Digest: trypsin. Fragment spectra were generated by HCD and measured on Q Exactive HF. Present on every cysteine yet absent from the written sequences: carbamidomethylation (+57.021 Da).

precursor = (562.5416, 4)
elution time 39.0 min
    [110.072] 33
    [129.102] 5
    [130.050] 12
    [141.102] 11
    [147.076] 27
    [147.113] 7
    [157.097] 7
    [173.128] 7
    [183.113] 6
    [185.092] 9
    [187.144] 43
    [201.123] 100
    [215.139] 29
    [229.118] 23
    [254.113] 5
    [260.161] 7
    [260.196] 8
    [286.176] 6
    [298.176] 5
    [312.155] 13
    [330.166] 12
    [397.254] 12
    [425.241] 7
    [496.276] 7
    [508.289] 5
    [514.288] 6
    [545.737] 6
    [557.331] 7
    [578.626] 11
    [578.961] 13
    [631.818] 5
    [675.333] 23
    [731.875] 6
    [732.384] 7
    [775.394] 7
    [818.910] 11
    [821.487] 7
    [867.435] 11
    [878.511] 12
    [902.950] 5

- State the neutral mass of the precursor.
  The calculation (m/z − 1.00728) × 4 returns 2246.137 Da.

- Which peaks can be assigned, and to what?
  imm H 110.07; y1-H2O 129.10; y1 147.11; int. PS-CO 157.10; int. PS 185.09; int. LT-CO 187.14; a2 201.12; int. LT 215.14; b2 229.12; y2 260.20; int. TLA 286.18; b3-H2O 312.16; b3 330.17; y3 397.25; b4-H2O 425.24; b5-H2O 496.28; y9^2 508.29; b5 514.29; y16^3 578.63; y16^3+i 578.96; y11^2 631.82; y12^2 675.33; y13^2 731.88; y14^2 775.39; y15^2 818.91; y7 821.49; y16^2 867.44; y8 878.51; y17^2 902.95

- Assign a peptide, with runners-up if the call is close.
  DLTLAPSSLSSCHGPVIDHIK - 0.99

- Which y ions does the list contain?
  y1, y2, y3, y7, y8, y9, y11, y12, y13, y14, y15, y16 and y17.

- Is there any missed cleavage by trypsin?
  No missed sites.